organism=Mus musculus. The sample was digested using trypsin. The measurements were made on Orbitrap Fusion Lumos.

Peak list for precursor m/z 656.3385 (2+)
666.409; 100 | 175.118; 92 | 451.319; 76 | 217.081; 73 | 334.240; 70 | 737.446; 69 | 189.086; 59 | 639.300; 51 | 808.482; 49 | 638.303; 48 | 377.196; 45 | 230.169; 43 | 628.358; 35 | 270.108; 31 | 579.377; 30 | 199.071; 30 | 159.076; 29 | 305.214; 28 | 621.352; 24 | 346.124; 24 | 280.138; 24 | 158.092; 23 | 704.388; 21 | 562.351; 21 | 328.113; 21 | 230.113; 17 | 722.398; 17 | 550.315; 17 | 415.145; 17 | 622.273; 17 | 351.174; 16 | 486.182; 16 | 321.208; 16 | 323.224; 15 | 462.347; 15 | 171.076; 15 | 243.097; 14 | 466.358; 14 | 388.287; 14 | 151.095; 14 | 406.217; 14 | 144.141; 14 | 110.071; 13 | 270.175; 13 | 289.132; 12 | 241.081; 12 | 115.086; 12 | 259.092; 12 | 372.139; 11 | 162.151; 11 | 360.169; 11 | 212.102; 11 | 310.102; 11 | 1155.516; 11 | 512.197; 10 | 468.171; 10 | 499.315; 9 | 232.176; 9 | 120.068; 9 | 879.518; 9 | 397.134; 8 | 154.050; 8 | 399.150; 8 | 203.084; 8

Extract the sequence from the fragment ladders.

With m/z 656.3385 and charge 2+, the precursor has a neutral mass of 1310.662 Da.

For the y series, read from the C-terminus and start from water plus a proton (19.018):
y1 451.319: +432.301 = K(+304.21)
y2 579.377: +128.058 = Q
y3 666.409: +87.032 = S
y4 737.446: +71.037 = A
y5 808.482: +71.036 = A
y6 879.518: +71.036 = A
Step from the last y ion to MH+: 432.15 = a gap that this step does not resolve

Take a proton (1.007) as the start and read the b series from the N-terminus:
b2 217.081: +216.074 = a gap consistent with D + T, or E + S
b3 346.124: +129.043 = E

From b 346.124, y 879.518 and the neutral mass: 87.03 = S

Combined: [gap 216.074]ESAAASQK(tmtpro). These steps give only the mass of each gap.

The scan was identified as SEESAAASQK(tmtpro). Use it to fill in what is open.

SE accounts for the 216.074 gap (calc. 216.075).
Calculated mass 1310.664 Da; observed 1310.662 Da.

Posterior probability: 0.99
Matched peaks:
451.319 → y1
579.377 → y2
666.409 → y3
737.446 → y4
808.482 → y5
879.518 → y6
217.081 → b2
346.124 → b3
562.351 → y2-NH3
199.071 → b2-H2O
328.113 → b3-H2O
415.145 → b4-H2O
486.182 → b5-H2O
189.086 → a2
212.102 → internal SAA-H2O
230.113 → internal SAA
305.214 → intact tag